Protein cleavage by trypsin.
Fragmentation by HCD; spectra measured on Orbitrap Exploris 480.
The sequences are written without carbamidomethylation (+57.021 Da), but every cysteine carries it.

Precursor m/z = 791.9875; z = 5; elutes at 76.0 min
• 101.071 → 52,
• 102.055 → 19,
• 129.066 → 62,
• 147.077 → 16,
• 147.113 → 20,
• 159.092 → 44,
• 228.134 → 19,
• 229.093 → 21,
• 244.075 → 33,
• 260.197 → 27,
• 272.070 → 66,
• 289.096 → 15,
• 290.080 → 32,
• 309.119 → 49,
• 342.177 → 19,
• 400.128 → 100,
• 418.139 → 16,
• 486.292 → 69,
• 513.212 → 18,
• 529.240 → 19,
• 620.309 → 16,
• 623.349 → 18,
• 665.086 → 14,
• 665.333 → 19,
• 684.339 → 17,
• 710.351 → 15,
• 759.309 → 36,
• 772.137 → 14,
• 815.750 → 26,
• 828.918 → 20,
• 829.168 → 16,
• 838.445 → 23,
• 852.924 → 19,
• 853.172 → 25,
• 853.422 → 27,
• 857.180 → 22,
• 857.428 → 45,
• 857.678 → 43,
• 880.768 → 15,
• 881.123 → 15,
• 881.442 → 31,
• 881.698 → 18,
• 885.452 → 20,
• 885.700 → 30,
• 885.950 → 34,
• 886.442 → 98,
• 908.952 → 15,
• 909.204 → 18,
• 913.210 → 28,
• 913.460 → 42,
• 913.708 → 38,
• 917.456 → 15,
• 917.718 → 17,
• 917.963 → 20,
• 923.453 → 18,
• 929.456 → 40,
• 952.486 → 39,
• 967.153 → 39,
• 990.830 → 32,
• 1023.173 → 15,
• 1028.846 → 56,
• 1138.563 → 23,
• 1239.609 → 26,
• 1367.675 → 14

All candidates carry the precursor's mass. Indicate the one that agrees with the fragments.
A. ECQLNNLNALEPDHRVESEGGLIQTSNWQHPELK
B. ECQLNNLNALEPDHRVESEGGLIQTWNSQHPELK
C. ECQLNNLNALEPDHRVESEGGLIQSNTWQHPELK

B; ECQLNNLNALEPDHRVESEGGLIQTWNSQHPELK. Count of matched b and y ions: 18 for A, 20 for B and 17 for C.

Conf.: very strong, 99%
Annotation: 400.128 is b(3)-H2O; 886.442 is y(23)+++; 486.292 is y(4); 272.070 is b(2)-H2O; 1028.846 is y(27)+++; 101.071 is immonium Q; 159.092 is immonium W; 929.456 is y(24)+++; 952.486 is y(8); 967.153 is y(25)+++; 759.309 is b(6); 290.080 is b(2); 990.830 is y(26)+++; 260.197 is y(2); 815.750 is y(21)+++; 1239.609 is y(10); 838.445 is y(7); 1138.563 is y(9); 229.093 is NN internal; 147.113 is y(1); 102.055 is a(1); 228.134 is LN internal; 342.177 is LNN internal; 623.349 is y(5); 513.212 is b(4)-H2O; 684.339 is y(11)++; 418.139 is b(3); 620.309 is y(10)++; 289.096 is CQ internal; 1367.675 is y(11)